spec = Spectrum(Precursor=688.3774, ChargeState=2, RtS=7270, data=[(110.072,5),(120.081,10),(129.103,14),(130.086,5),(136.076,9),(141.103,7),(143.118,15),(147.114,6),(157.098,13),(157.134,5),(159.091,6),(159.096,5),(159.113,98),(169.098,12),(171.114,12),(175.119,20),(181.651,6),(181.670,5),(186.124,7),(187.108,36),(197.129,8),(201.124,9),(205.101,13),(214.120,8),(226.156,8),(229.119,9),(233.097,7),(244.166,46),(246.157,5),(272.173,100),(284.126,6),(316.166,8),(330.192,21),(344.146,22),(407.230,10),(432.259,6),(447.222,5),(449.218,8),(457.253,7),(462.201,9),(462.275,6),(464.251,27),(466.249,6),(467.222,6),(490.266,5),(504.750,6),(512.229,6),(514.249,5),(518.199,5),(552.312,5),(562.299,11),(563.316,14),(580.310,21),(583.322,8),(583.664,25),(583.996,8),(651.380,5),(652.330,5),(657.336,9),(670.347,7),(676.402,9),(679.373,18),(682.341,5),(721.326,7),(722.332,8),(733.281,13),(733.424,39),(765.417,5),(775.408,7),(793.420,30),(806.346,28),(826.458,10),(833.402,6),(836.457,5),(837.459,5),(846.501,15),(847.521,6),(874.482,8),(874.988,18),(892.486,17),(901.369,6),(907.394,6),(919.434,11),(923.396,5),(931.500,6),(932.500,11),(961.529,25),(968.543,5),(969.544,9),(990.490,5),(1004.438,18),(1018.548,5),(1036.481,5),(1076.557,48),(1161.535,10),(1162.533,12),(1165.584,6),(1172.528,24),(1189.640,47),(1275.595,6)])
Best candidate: SVLDDLGLVGYPK
Match confidence: 0.99
Lower-ranked matches: none
Formula: C63H102N14O20; Monoisotopic mass: 1374.7395 Da; Precursor error: +0.6 ppm; Intensity explained: 42%; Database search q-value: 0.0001; From protein: DNA ligase D polymerase domain-containing protein (Rv3730c, O69697); Location: 161-173; Precursor neutral mass: 1374.740 Da; Stretches of unproven order: S1-V2
Explained peaks:
147.114 y1
244.166 y2
407.230 y3
464.251 y4
563.316 y5
676.402 y6
733.424 y7
846.501 y8
961.529 y9
1076.557 y10
1189.640 y11
187.108 b2
969.544 b10
129.103 y1-H2O
130.086 y1-NH3
226.156 y2-H2O
447.222 y4-NH3
330.192 y6-NH3++
169.098 b2-H2O
512.229 b5-H2O
682.341 b7-H2O
159.113 a2
679.373 precursor-H2O++
344.146 int. LDD
136.076 immonium Y

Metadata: The material is from Mycobacterium tuberculosis H37Rv. The proteins had been digested by trypsin. Instrument of acquisition: Orbitrap Eclipse.